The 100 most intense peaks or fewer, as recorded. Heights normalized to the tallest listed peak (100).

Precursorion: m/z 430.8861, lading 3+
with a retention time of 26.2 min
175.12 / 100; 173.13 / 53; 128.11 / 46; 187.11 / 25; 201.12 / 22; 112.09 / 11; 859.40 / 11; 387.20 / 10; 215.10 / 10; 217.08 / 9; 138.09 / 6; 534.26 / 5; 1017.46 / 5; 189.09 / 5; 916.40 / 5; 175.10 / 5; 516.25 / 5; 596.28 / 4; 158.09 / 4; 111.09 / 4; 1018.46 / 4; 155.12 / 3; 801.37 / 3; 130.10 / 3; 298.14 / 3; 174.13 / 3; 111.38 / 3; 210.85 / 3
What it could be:
- VTDVADRFPDR (confidence 99%)
Modified residues: none; Molecular formula: C55H87N17O19; Calculated monoisotopic mass: 1289.6364 Da; Precursor error: +0.0 ppm; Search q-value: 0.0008; From protein: Glycerophosphodiester phosphodiesterase, periplasmic (glpQ, P09394); Location: 85-95; Precursor neutral mass: 1289.636 Da; Stretches of unproven order: D3-R7, P9-D10
Fragment matches: imm. R-NH3 at 112.09, y1-NH3 at 158.09, a2 at 173.13, a2 isotope at 174.13, y1 at 175.12, DV-CO internal at 187.11, TD-CO internal at 189.09, b2 at 201.12, DV internal at 215.10, TD internal at 217.08, b3-H2O at 298.14, y3 at 387.20, y4-H2O at 516.25, y4 at 534.26, y10(2+) at 596.28, y7-NH3 at 859.40

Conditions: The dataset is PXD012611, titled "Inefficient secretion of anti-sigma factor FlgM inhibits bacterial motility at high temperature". The material is from Escherichia coli. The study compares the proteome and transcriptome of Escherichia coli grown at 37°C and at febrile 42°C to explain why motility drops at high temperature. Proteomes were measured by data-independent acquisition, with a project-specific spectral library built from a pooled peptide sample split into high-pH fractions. Sample conditions: run type: fraction series; material: cells; pool: peptides of all growth temperatures (37°C and 42°C); extract: high pH reversed-phase peptide fraction. Proteolysis: trypsin. The mass spectrometer was Q Exactive.